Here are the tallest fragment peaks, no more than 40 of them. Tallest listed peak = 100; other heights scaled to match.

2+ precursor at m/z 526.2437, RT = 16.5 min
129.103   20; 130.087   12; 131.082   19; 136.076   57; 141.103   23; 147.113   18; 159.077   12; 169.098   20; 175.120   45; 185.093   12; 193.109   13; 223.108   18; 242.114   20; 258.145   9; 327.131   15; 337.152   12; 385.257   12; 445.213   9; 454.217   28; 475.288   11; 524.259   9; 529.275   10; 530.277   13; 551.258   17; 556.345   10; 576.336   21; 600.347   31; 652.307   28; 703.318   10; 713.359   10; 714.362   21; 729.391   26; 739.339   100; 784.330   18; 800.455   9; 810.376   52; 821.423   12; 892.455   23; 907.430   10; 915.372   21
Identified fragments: 175.120 (y1 +R), 551.258 (y4 +FND), 652.307 (y5 +T), 739.339 (y6 +S), 810.376 (y7 +A), 907.430 (y8 +P), 454.217 (y8²⁺), 242.114 (b3 +SGP), 445.213 (y8-H2O²⁺)
Best hit: SGPASTFNDR 0.99
Mods: none
Molecular formula: C43H66N14O17
Theoretical neutral mass: 1050.4730 Da
Precursor mass error: -0.2 ppm
Backbone bonds with an ion: 6 of 9
Species: Homo sapiens
Precursor neutral mass: 1050.473 Da

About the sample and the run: Origin (species): Homo sapiens. Sample conditions: material: stress granule immunoprecipitate; genotype: FUS wild type; treatment: anti-GFP pull-down (GFP-G3BP1); stress: sodium arsenite 0.5 mM. The digest was prepared with trypsin. The measurements used Orbitrap Exploris 480 as the mass spectrometer and HCD for fragmentation.